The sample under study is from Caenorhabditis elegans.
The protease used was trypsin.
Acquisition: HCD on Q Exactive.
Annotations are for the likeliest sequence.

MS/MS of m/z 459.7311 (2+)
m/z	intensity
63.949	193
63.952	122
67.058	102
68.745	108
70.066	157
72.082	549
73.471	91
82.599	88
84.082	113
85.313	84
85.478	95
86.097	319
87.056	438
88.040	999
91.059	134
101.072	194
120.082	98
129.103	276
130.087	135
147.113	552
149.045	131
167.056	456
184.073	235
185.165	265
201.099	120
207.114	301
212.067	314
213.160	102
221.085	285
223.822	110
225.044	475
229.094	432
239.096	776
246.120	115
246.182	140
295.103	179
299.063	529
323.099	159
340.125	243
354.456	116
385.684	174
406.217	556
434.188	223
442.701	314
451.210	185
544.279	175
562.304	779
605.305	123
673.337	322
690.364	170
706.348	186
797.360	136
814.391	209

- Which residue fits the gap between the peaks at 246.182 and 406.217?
  Difference 160.035, in line with cysteine (C) with carbamidomethylation (residue mass 160.031).

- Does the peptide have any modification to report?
  Yes; carbamidomethylation on C6.

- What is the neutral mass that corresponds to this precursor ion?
  Subtract 1.00728 from the m/z and multiply the result by 2: 917.448 Da.

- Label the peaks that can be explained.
  y1 147.113 | y2 246.182 | y3 406.217 | y5 562.304 | y6 690.364 | b2 229.094 | y1-H2O 129.103 | y1-NH3 130.087 | y6-NH3 673.337 | b2-NH3 212.067 | b3-NH3 340.125 | a1 87.056 | a2 201.099 | parent-NH3++ 451.210 | imm(V) 72.082 | imm(K-NH3) 84.082 | imm(Q) 101.072

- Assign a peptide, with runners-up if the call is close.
  * NNQGVC(cam)VK [0.99]